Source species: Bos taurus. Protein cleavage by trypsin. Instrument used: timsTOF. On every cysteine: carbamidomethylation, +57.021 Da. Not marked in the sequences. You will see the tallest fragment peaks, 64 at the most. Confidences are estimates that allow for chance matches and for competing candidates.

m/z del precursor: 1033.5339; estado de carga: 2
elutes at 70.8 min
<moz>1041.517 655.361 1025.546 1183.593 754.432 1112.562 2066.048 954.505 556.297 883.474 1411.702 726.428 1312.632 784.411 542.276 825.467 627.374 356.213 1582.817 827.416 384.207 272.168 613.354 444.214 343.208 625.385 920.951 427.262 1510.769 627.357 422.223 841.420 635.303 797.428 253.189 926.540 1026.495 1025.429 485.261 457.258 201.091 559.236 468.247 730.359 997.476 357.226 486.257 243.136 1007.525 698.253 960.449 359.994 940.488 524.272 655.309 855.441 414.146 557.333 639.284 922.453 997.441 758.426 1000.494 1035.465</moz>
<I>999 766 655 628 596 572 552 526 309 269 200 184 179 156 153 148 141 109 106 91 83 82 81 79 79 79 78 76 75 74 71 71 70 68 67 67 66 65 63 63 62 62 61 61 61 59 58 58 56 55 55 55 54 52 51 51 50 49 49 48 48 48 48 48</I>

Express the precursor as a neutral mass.
In daltons, 2065.053, from (m/z − 1.00728) × 2.

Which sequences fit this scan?
LLEEAVVEAAPEEETLAPR
Confidence in the match: very strong, 99%

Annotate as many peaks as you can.
y2	272.168
y3	343.208
b3	356.213
b4	485.261
b5	556.297
y5	557.333
b6	655.361
b7	754.432
b8	883.474
b9	954.505
b10-18	1007.525
b10	1025.546
y9	1041.517
y10	1112.562
y11	1183.593
y12	1312.632
y13	1411.702
y14	1510.769
precursor	2066.048